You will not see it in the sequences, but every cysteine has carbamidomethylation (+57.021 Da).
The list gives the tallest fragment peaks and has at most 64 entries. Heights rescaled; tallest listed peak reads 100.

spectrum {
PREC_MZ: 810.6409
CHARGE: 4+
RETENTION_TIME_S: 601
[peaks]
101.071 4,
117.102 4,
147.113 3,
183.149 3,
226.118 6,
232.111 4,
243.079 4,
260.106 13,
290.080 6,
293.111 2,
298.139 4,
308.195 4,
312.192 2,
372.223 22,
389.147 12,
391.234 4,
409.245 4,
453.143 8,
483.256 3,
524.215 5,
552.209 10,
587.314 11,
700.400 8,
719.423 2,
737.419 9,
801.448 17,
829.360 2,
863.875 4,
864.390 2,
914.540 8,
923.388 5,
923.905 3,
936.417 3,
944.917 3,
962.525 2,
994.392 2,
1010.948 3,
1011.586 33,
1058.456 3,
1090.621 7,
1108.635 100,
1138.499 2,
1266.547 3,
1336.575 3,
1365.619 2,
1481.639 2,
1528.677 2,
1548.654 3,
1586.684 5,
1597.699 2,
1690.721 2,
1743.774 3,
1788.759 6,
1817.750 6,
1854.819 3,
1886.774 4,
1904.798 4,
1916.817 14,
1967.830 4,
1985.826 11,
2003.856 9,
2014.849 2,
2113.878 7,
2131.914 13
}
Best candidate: VCEYVGTLEHNHFSDGASQPPLTISQPQK
Conf.: almost certain, 99%
Chemical formula: C141H215N39O47S; Monoisotopic mass: 3238.5353 Da; Mass error: -0.3 ppm; Share of listed intensity explained: 77%; Cleavages seen: 16 of 28; Order not fixed by the main ion series: V1-C2, V5-F13, S14-D15, S25-Q26, P27-Q28
Identified fragments: 101.071 Imm-Q; 147.113 y1; 226.118 int QP; 232.111 a2; 260.106 b2; 290.080 int CE; 293.111 int EY; 308.195 int PPL; 312.192 int PLT; 372.223 y3; 389.147 b3; 409.245 int PPLT; 453.143 int CEY; 483.256 y4-NH3; 524.215 a4; 552.209 b4; 587.314 y5; 700.400 y6; 801.448 y7; 914.540 y8; 923.388 b16++; 1011.586 y9; 1090.621 y10-H2O; 1108.635 y10; 1586.684 b13; 1788.759 b15; 1916.817 b17; 1985.826 b18-H2O; 2003.856 b18; 2113.878 b19-H2O; 2131.914 b19

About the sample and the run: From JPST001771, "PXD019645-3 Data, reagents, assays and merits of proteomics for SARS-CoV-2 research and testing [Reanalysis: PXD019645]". Sample conditions: material: cells. Protease: trypsin. Measured on Orbitrap Fusion Lumos.